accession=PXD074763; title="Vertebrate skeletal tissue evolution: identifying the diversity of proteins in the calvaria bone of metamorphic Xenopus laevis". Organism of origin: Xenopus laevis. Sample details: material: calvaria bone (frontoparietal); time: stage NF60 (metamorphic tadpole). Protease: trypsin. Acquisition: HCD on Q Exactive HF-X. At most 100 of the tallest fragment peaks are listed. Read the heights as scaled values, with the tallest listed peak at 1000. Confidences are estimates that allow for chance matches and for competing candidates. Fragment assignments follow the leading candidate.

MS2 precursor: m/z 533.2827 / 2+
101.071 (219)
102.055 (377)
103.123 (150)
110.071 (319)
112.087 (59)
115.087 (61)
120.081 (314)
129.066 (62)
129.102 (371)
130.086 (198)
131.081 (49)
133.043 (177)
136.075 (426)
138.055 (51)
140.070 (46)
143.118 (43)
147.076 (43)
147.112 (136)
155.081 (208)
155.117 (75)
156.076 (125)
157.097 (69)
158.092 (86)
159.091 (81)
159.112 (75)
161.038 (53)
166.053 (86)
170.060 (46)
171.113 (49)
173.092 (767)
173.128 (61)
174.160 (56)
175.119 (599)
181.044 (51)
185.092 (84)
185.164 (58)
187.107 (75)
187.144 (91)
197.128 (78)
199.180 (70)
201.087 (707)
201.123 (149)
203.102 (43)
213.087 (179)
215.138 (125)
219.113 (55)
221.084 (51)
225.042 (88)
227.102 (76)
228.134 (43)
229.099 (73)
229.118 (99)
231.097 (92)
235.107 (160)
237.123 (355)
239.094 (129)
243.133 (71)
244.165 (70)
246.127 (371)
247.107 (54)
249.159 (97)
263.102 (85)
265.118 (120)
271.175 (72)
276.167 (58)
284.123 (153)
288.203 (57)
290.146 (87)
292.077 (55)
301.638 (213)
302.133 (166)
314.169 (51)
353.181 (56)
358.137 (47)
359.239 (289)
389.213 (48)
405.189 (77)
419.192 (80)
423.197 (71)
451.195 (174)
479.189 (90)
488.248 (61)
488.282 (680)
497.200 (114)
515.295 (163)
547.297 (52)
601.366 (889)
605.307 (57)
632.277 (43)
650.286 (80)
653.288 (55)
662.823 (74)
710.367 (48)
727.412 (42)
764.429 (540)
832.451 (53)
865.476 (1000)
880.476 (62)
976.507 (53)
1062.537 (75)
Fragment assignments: 865.48 y7+; 601.37 y5+; 173.09 a2+; 201.09 b2+; 488.28 y4+; 175.12 y1+; 764.43 y6+; 136.08 imm Y; 102.06 imm E; 237.12 int TY-CO; 359.24 y3+; 213.09 int ET-H2O; 302.13 b3+; 284.12 b3-H2O+; 215.14 int LE-CO; 265.12 int TY; 231.10 int ET; 158.09 y1-NH3+; 271.18 y2-NH3+; 243.13 int LE; 112.09 imm R-NH3; 288.20 y2+; 247.11 int TY-H2O; 976.51 y8-H2O+; 314.17 int LEA; 203.10 int ET-CO
Assignment: AETYLEAIR
Estimated confidence: 0.99
Molecular formula: C47H76N12O16
Share of listed intensity explained: 52%
Order taken from the database: A1-E2